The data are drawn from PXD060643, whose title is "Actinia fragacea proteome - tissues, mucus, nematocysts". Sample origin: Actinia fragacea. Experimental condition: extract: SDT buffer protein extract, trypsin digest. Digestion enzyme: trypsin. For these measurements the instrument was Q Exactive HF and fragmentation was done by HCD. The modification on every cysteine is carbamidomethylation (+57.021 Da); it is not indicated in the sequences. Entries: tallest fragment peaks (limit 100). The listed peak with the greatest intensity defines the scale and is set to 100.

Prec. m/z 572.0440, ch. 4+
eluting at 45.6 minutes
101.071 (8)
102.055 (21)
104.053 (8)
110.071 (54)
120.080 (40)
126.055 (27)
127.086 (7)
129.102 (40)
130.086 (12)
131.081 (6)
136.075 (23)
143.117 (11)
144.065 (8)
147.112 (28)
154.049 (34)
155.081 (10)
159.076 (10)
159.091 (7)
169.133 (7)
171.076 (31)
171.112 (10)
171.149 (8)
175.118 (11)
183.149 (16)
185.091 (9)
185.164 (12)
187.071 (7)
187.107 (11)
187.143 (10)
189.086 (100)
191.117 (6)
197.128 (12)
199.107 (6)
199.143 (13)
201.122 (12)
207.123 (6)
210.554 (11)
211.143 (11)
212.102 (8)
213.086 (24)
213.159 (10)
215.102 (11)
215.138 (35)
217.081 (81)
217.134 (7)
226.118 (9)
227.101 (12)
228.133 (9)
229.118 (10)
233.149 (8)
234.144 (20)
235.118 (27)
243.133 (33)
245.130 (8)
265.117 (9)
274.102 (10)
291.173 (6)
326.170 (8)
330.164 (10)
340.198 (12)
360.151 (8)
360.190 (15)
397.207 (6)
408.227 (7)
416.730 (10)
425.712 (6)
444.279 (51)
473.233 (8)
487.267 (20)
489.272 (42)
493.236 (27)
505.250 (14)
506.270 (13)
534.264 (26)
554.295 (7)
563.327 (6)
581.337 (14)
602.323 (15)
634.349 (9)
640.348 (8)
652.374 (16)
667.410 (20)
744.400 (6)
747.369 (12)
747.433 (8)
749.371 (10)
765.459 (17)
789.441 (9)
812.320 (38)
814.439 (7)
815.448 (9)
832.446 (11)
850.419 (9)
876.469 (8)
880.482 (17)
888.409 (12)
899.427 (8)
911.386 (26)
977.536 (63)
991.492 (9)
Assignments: 147.11 -> y1, 234.14 -> y2, 444.28 -> y4, 581.34 -> y5, 291.17 -> y5++, 652.37 -> y6, 765.46 -> y7, 880.48 -> y8, 977.54 -> y9, 489.27 -> y9++, 217.08 -> b2, 330.16 -> b3, 129.10 -> y1-H2O, 130.09 -> y1-NH3, 563.33 -> y5-H2O, 888.41 -> b8-H2O, 189.09 -> a2, 326.17 -> internal PDL, 397.21 -> internal PDLA, 505.25 -> internal PHVNG, 534.26 -> internal PDLAH, 102.06 -> imm. E, 110.07 -> imm. H, 120.08 -> imm. F
Suggested sequence: SELEPHVNGPFTPDLAHPISK (high)
Chemical formula: C103H157N27O32
Precursor error: -0.8 ppm
Precursor neutral mass: 2284.147 Da
Cleavage: one end was not made by the enzyme